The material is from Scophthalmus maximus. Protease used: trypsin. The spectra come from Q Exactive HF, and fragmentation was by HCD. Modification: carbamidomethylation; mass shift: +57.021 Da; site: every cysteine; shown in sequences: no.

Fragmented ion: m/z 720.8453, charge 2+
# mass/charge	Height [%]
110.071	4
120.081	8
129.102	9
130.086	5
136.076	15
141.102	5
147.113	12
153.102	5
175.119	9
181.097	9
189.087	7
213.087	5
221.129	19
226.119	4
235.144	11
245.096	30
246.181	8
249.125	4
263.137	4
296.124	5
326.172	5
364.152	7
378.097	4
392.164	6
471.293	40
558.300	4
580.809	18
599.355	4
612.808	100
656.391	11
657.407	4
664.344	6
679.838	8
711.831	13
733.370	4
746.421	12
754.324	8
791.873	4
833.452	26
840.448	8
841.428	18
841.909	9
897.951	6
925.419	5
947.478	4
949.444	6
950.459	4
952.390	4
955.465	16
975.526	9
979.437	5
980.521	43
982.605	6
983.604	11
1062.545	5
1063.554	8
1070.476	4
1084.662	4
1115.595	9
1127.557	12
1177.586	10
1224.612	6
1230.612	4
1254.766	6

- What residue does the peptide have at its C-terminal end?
  Lysine, K.

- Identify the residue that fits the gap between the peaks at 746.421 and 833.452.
  Taking the difference yields 87.031, in agreement with serine (S), residue mass 87.032.

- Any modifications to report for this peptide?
  Yes, it carries oxidation on M4.

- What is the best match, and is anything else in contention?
  DTPM[Oxidation]FSFQPGAVK (99%)

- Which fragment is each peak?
  147.113: y1
246.181: y2
471.293: y5
599.355: y6
746.421: y7
833.452: y8
980.521: y9
1127.557: y10
1224.612: y11
612.808: y11^2
129.102: y1-H2O
130.086: y1-NH3
1063.554: y10-CH4SO
580.809: y11-CH4SO^2
296.124: b3-H2O
952.390: b8-H2O
189.087: a2
226.119: internal QP
245.096: internal PM[Oxidation]
392.164: internal PM[Oxidation]F
754.324: internal PM[Oxidation]FSFQ
120.081: imm(F)

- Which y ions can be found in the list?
  y1, y2, y5, y6, y7, y8, y9, y10 and y11.

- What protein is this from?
  Bactericidal permeability-increasing protein (bpifcl, A0A8D3AWD3), residues 371 to 383; it is shared, with other genes numbering 2.

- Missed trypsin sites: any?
  Zero.